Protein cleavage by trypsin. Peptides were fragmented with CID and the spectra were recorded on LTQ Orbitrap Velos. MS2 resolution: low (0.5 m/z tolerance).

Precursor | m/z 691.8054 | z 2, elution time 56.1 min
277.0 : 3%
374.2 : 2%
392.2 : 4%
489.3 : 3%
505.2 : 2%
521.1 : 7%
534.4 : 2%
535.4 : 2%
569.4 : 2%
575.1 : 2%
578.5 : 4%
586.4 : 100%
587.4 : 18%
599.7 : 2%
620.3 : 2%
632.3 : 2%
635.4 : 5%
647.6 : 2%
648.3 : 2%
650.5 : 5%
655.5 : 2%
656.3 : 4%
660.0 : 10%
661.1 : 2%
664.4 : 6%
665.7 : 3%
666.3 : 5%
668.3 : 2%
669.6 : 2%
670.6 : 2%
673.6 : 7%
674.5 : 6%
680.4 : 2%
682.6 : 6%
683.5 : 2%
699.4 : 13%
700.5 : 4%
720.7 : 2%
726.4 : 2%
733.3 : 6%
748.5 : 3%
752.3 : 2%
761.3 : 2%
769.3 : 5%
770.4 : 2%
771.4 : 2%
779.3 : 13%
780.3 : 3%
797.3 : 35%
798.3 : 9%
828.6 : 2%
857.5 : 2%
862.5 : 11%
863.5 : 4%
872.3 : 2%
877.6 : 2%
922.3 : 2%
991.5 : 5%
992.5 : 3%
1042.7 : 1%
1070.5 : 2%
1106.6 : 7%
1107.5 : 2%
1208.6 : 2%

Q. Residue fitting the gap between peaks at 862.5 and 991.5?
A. The separation is 129.0, consistent with glutamate (E) at residue mass 129.0.

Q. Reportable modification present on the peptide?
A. Yes. Reportable: oxidation on M1.

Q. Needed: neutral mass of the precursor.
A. First m/z − 1.00728, then × 2: 1381.596 Da.

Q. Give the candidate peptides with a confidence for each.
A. M[+15.9949]EDEYLPWQR [0.99]

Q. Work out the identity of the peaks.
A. 277.0 b(2), 374.2 b(3)-H2O, 392.2 b(3), 489.3 y(3), 521.1 b(4), 586.4 y(4), 587.4 y(4) M+1, 656.3 a(5), 666.3 b(5)-H2O, 699.4 y(5), 700.5 y(5) M+1, 779.3 b(6)-H2O, 780.3 b(6)-H2O M+1, 797.3 b(6), 798.3 b(6) M+1, 862.5 y(6), 863.5 y(6) M+1, 991.5 y(7), 992.5 y(7) M+1, 1106.6 y(8), 1107.5 y(8) M+1, 1208.6 b(9)